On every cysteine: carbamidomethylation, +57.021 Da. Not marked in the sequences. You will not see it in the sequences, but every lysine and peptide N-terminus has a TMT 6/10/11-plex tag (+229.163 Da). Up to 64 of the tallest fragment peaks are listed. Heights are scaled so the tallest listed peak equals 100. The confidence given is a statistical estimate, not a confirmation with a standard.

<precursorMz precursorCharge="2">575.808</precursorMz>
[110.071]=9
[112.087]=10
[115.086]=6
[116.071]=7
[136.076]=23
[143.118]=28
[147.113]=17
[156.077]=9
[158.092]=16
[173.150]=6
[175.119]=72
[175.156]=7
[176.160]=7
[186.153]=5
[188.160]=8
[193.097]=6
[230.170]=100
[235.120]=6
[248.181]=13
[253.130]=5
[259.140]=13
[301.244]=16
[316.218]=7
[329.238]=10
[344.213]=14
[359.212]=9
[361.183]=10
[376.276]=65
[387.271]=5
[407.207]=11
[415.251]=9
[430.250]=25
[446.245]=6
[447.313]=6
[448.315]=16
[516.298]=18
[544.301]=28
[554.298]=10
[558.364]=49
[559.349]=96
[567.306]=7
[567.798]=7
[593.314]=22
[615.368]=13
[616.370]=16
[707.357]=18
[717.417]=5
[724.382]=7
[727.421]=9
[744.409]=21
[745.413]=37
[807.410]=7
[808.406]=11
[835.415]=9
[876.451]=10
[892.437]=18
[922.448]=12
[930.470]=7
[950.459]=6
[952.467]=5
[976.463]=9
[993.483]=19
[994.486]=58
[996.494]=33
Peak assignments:
m/z 230.170: tag ion
m/z 175.119: y(1)
m/z 744.409: b(5)
m/z 516.298: b(3)
m/z 158.092: y(1)-NH3
m/z 344.213: b(1)
m/z 615.368: b(4)
m/z 259.140: y(2)-NH3
m/z 407.207: y(3)
m/z 112.087: Imm-R-NH3
m/z 415.251: b(2)
m/z 807.410: y(7)
m/z 316.218: a(1)
Match: NATVEMTR (99%)
Intensity explained: 27%; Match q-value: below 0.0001; From protein: Mothers against decapentaplegic homolog 2 (SMAD2, Q15796); Stretches of unproven order: M6-T7

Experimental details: The sample material stems from Homo sapiens. The study asks how N-glycosylation and ER quality control factors limit plasma membrane trafficking of PMP22 and its Charcot-Marie-Tooth disease variants. Myc-tagged wild type, glycosylation-deficient N41Q and unstable L16P PMP22 were expressed in HEK293 cells and co-immunoprecipitated with anti-myc beads; interacting proteins were quantified by TMT 6-plex against mock (untagged) controls. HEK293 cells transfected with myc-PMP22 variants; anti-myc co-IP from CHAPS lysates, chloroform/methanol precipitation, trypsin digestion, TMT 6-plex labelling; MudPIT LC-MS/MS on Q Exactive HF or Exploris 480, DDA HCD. The protein sample was treated with trypsin for digestion. Which fragmentation method? HCD.